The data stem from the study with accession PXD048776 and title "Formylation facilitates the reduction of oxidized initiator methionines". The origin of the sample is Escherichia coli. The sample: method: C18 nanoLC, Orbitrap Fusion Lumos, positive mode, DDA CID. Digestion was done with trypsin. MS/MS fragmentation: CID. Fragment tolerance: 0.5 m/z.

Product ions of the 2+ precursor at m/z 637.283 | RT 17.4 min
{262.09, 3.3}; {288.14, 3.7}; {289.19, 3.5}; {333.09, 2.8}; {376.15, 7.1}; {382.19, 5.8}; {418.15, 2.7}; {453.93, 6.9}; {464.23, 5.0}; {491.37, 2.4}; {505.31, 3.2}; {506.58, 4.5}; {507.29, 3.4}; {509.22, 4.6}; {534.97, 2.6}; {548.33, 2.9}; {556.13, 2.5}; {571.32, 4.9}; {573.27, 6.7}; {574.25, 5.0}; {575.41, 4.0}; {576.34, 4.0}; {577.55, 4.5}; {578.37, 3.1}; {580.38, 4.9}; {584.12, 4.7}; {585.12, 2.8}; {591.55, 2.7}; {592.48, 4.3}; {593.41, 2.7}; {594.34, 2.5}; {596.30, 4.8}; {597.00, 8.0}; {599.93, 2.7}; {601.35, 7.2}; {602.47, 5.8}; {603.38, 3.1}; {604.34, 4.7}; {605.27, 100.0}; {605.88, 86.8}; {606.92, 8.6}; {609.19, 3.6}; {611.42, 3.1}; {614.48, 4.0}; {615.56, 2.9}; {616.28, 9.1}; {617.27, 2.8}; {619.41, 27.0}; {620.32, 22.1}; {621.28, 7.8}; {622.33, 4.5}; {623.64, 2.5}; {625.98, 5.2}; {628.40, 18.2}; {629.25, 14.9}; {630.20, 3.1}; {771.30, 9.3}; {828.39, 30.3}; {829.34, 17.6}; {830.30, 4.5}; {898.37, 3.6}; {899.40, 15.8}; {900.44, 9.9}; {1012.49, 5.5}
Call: GGM(ox)LAGHEESGGR
Confidence in the match: secure, 99%
Not ruled out: none close
Modifications: oxidation on M3
Elemental formula: C49H80N18O20S
Calculated mass: 1272.5517 Da
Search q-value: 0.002
Protein: GMP reductase (guaC, Q8X984)
Location: 242-254
Organism: Escherichia coli
Specificity: one end was not made by the enzyme
Ions assigned: y3 at 289.19; y4 at 376.15; y5 at 505.31; y7 at 771.30; y8 at 828.39; y9 at 899.40; y10 at 1012.49; b3 at 262.09; b9 at 898.37; y6-H2O at 616.28; a5 at 418.15; p-H2O++ at 628.40; y8 isotope at 829.34; y9 isotope at 900.44